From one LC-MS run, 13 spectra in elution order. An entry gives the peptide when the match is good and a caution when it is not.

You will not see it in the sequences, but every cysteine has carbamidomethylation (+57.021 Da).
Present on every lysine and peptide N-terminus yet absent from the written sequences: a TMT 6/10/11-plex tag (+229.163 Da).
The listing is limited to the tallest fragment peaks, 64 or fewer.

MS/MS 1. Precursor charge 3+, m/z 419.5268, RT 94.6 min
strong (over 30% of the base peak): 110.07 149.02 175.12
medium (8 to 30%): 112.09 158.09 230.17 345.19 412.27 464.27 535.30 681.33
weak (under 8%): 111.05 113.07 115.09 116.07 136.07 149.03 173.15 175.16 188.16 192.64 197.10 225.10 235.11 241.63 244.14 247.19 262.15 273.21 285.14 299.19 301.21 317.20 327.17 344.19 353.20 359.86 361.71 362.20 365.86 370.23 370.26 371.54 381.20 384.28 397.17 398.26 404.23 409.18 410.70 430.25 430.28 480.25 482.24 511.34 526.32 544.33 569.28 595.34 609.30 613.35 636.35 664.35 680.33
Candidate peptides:
1. SLNS[Phospho]HM[Oxidation]SR - highly likely
Peak identities:
110.07,imm. H
112.09,imm. R-NH3
158.09,y1-NH3
175.12,y1
230.17,cleaved tag
244.14,y2-H2O
262.15,y2
317.20,b1
345.19,y3-CH4SO
409.18,y3
412.27,b2-H2O
430.28,b2
482.24,y4-CH4SO
526.32,b3-H2O
544.33,b3
613.35,b4-H3PO4

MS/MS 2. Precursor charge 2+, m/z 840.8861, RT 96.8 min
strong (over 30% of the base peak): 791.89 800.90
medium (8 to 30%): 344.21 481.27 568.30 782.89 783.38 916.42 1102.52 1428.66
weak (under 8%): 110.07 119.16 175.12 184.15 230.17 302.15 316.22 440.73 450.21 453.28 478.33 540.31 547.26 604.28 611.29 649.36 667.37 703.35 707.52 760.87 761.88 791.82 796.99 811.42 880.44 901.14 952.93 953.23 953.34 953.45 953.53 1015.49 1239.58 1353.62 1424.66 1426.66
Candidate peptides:
1. NHSVSGS[Phospho]VGGGGGGSR - highly likely
2. NHSVS[Phospho]GSVGGGGGGSR - less likely
The fragments leave the site open.
Peak identities for the first candidate:
110.07,imm. H
175.12,y1
230.17,cleaved tag
302.15,y3-NH3
316.22,a1
344.21,b1
453.28,a2
481.27,b2
540.31,a3
547.26,y7
568.30,b3
604.28,y8
649.36,b4-H2O
667.37,b4
703.35,y9
791.89,p-H3PO4²⁺
811.42,b6
880.44,b7-H3PO4
916.42,y12-H3PO4
1015.49,y13-H3PO4
1102.52,y14-H3PO4
1239.58,y15-H3PO4

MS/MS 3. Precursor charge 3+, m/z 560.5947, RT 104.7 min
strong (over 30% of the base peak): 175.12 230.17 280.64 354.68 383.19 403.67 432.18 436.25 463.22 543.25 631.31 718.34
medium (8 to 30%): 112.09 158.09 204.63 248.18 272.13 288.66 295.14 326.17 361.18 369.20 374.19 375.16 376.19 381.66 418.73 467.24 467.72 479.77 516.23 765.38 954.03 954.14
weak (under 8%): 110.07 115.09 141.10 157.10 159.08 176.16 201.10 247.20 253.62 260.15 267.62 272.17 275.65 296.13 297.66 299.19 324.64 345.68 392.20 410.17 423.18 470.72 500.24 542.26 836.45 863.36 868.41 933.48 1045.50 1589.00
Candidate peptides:
1. S[Phospho]HTGGGGVSAPSSNR - almost certain
Peak identities:
110.07,imm. H
112.09,imm. R-NH3
157.10,int(GV)
158.09,y1-NH3
159.08,int(TG)
175.12,y1
230.17,cleaved tag
267.62,b2²⁺
272.13,y2-NH3
280.64,y5²⁺
297.66,b4-H3PO4²⁺
326.17,b5-H3PO4²⁺
354.68,b6-H3PO4²⁺
375.16,b5²⁺
376.19,y3
383.19,b7-H3PO4²⁺
403.67,b6²⁺
423.18,b7-H2O²⁺
432.18,b7²⁺
436.25,b2-H3PO4
463.22,y4
516.23,b9-H2O²⁺
542.26,y5-H2O
543.25,y5-NH3
631.31,y6
718.34,y7
765.38,b7-H3PO4
863.36,b7
1045.50,y12

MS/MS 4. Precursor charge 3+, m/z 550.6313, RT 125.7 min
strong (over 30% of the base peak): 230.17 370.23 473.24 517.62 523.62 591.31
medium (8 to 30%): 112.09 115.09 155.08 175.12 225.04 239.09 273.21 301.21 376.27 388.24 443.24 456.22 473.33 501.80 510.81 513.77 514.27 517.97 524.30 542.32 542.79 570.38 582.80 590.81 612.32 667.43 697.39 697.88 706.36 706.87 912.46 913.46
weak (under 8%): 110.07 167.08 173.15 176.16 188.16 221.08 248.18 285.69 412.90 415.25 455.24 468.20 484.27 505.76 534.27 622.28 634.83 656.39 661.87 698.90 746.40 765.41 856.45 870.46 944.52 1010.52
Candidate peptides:
1. ANS[Phospho]GTSRPPPK - more likely than not
2. ANSGTS[Phospho]RPPPK - less likely
3. ANSGT[Phospho]SRPPPK - less likely
The fragments leave the site open.
Peak identities for the first candidate:
112.09,imm. R-NH3
230.17,cleaved tag
273.21,a1
285.69,y3²⁺
301.21,b1
376.27,y1
415.25,b2
443.24,b7-H3PO4²⁺
473.33,y2
484.27,b3-H3PO4
517.97,p-H3PO4³⁺
570.38,y3
667.43,y4

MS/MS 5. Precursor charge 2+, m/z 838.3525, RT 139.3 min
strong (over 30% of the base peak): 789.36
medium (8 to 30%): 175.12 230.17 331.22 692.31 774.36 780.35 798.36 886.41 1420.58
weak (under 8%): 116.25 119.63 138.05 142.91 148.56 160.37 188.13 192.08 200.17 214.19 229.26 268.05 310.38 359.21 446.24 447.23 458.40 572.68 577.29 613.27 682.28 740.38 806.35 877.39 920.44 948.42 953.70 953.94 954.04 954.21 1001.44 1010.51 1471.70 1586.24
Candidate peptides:
1. ESMDGGAAGGS[Phospho]GAGSR - highly likely
2. ESMDGGAAGGSGAGS[Phospho]R - less likely
The fragments leave the site open.
Peak identities for the first candidate:
175.12,y1
230.17,cleaved tag
331.22,a1
359.21,b1
446.24,b2
447.23,y5
577.29,b3
692.31,b4
789.36,p-H3PO4²⁺
806.35,b6
877.39,b7
886.41,y12-H3PO4
920.44,a8
948.42,b8
1001.44,y13-H3PO4

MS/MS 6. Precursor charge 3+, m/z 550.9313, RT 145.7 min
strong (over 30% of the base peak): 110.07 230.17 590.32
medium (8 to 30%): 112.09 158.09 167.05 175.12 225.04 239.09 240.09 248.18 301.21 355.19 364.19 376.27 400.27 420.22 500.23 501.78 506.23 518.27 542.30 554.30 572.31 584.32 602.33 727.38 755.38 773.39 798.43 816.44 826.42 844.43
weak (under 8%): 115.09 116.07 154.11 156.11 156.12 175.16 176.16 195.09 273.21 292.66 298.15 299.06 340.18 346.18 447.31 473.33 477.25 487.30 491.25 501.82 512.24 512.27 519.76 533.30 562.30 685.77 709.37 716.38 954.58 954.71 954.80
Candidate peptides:
1. AVS[Phospho]DGGGAHGLSSAR - more likely than not
2. AVSDGGGAHGLS[Phospho]SAR - less likely
The fragments leave the site open.
Peak identities for the first candidate:
110.07,imm. H
112.09,imm. R-NH3
158.09,y1-NH3
175.12,y1
195.09,int(HG)
230.17,cleaved tag
273.21,a1
301.21,b1
355.19,y7-H2O²⁺
364.19,y7²⁺
400.27,b2
420.22,y4
518.27,p-H3PO4³⁺
533.30,y5
572.31,y6-H2O
584.32,b4-H3PO4
590.32,y6
709.37,y7-H2O
727.38,y7
755.38,b7-H3PO4
826.42,b8-H3PO4

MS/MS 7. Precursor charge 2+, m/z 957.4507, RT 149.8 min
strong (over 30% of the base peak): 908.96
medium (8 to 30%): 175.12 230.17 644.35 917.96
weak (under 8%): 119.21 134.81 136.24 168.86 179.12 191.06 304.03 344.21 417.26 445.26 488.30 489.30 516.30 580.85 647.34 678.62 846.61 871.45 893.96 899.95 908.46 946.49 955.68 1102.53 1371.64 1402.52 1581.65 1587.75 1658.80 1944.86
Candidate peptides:
1. NTAQASSGPGS[Phospho]GSGSLAR - about even
2. NTAQAS[Phospho]SGPGSGSGSLAR - less likely
3. NTAQASS[Phospho]GPGSGSGSLAR - less likely
The fragments leave the site open.
Peak identities for the first candidate:
175.12,y1
230.17,cleaved tag
344.21,b1
417.26,a2
445.26,b2
488.30,a3
516.30,b3
644.35,b4
647.34,y7
871.45,b7-H2O
908.46,p-H3PO4²⁺

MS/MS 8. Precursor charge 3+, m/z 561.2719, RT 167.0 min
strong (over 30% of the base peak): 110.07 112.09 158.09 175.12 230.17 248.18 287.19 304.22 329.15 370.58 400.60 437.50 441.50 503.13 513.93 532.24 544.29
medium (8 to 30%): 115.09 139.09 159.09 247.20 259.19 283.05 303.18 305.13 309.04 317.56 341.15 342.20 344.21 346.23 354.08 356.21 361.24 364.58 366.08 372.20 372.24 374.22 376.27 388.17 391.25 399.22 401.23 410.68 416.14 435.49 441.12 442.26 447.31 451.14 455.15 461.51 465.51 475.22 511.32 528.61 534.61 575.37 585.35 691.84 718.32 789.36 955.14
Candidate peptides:
1. AARPTS[Phospho]AWGGGGER - more likely than not
2. AARPT[Phospho]SAWGGGGER - less likely
The fragments leave the site open.
Peak identities for the first candidate:
112.09,imm. R-NH3
158.09,y1-NH3
159.09,imm. W
175.12,y1
230.17,cleaved tag
372.24,b2
475.22,y5
511.32,b3-NH3
528.61,p-H3PO4³⁺
532.24,y6
718.32,y7
789.36,y8

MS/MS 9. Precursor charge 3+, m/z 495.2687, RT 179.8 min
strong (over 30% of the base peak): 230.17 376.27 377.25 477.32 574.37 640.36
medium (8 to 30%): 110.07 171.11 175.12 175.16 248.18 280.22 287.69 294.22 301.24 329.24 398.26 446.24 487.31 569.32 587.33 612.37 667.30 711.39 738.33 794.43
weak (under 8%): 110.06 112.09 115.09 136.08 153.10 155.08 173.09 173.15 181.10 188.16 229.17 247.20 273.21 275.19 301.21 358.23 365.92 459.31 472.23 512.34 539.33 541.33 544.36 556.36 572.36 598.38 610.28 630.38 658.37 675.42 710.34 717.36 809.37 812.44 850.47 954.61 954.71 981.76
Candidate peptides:
1. VS[Phospho]GGGAATPTK - almost certain
Peak identities:
155.08,int(AT-H2O)
173.09,int(AT)
230.17,cleaved tag
287.69,y3²⁺
301.24,a1
329.24,b1
376.27,y1
398.26,b2-H3PO4
459.31,y2-H2O
477.32,y2
556.36,y3-H2O
569.32,b5-H3PO4
574.37,y3
610.28,b4
640.36,b6-H3PO4
667.30,b5
675.42,y4
710.34,a6
711.39,b7-H3PO4
738.33,b6
809.37,b7
812.44,b8-H3PO4

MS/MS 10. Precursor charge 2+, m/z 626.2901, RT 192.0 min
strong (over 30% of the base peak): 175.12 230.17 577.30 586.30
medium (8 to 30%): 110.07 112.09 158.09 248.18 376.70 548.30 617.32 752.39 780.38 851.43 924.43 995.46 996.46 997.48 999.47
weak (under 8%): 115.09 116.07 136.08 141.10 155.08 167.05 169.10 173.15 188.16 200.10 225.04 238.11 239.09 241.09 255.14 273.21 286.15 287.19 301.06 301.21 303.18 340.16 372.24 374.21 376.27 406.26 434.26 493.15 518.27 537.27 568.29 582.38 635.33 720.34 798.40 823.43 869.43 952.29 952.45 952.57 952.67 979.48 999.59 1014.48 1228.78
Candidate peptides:
1. GFNS[Phospho]YAQR - almost certain
Peak identities:
112.09,imm. R-NH3
136.08,imm. Y
158.09,y1-NH3
175.12,y1
230.17,cleaved tag
286.15,y2-NH3
287.19,b1
303.18,y2
374.21,y3
406.26,a2
434.26,b2
537.27,y4
548.30,b3
577.30,p-H3PO4²⁺
617.32,b4-H3PO4
720.34,y6-H3PO4
780.38,b5-H3PO4
851.43,b6-H3PO4
979.48,b7-H3PO4

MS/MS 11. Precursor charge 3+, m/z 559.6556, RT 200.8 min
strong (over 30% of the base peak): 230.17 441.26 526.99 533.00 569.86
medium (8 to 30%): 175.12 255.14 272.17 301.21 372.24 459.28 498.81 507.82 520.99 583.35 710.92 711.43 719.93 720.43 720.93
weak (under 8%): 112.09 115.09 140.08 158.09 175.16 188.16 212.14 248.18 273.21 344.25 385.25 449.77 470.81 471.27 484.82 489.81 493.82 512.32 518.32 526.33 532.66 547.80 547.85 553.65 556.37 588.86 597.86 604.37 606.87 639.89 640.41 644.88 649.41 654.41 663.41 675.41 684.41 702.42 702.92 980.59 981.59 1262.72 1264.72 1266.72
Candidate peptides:
1. AAS[Phospho]PTKPTLPR - highly likely
Peak identities:
112.09,imm. R-NH3
158.09,y1-NH3
175.12,y1
230.17,cleaved tag
255.14,y2-NH3
272.17,y2
273.21,a1
301.21,b1
344.25,a2
372.24,b2
385.25,y3
441.26,b3-H3PO4
470.81,y6²⁺
498.81,b6-H3PO4²⁺
526.99,p-H3PO4³⁺
547.80,b6²⁺
553.65,p-H2O³⁺
556.37,int(PTK)
569.86,y8²⁺
583.35,y5
597.86,b8-H3PO4²⁺
604.37,y9-H3PO4²⁺
639.89,y10-H3PO4²⁺
654.41,b9-H3PO4²⁺

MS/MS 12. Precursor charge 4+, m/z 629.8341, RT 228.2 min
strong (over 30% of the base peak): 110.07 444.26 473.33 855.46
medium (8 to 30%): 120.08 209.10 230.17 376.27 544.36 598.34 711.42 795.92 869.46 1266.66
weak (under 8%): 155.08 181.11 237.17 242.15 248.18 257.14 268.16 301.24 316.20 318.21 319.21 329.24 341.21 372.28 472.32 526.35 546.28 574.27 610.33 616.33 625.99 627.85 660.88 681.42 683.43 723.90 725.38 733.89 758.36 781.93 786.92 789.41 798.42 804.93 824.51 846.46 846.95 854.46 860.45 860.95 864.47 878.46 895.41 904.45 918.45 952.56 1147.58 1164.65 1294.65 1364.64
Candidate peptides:
1. VDPGLLQPDRGS[Phospho]SGFHAPK - highly likely
2. VDPGLLQPDRGSS[Phospho]GFHAPK - less likely
The fragments leave the site open.
Peak identities for the first candidate:
110.07,imm. H
120.08,imm. F
155.08,int(PG)
181.11,int(HA-CO)
209.10,int(HA)
230.17,cleaved tag
237.17,y2²⁺
242.15,int(LQ)
268.16,int(PGL)
301.24,a1
329.24,b1
341.21,y4²⁺
376.27,y1
444.26,b2
473.33,y2
526.35,y3-H2O
544.36,y3
598.34,b4
627.85,y10-H3PO4²⁺
660.88,b10²⁺
681.42,y4
683.43,a5
711.42,b5
723.90,b12-H3PO4²⁺
733.89,y12-H3PO4²⁺
795.92,b14-H3PO4²⁺
824.51,b6
854.46,y14-H3PO4²⁺
869.46,b15-H3PO4²⁺
918.45,b15²⁺
952.56,b7
1164.65,b9

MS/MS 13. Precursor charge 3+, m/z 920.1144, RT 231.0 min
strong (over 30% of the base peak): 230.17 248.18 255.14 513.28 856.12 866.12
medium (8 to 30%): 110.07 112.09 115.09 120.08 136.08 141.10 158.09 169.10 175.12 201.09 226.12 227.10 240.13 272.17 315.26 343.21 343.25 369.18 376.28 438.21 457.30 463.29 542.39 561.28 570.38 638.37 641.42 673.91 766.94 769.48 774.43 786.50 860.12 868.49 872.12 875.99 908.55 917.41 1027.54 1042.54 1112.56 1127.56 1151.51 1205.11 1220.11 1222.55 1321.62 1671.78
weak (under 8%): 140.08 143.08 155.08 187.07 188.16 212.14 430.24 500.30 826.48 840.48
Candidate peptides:
1. INLAQRPPSS[Phospho]VASFAM[Oxidation]SDMSAPR - more likely than not
2. INLAQRPPS[Phospho]SVASFAM[Oxidation]SDMSAPR - less likely
The fragments leave the site open.
Peak identities for the first candidate:
112.09,imm. R-NH3
120.08,imm. F
158.09,y1-NH3
175.12,y1
230.17,cleaved tag
255.14,y2-NH3
272.17,y2
315.26,a1
343.21,y3
343.25,b1
430.24,y4
457.30,b2
463.29,b6²⁺
542.39,a3
561.28,y5
570.38,b3
638.37,b10-H3PO4²⁺
641.42,b4
766.94,b13-H3PO4²⁺
769.48,b5
840.48,b14-H3PO4²⁺
875.99,b15-H3PO4²⁺
908.55,b6-NH3
917.41,y9-CH4SO
1151.51,y21²⁺
1222.55,y12-CH4SO
1321.62,y13-CH4SO

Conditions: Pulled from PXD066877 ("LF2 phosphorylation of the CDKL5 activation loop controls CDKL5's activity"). The sample comes from Chlamydomonas reinhardtii. Conditions of this sample: method: TMT 6-plex, Q Exactive Plus. The proteins were cleaved with trypsin. Ion dissociation was performed by HCD.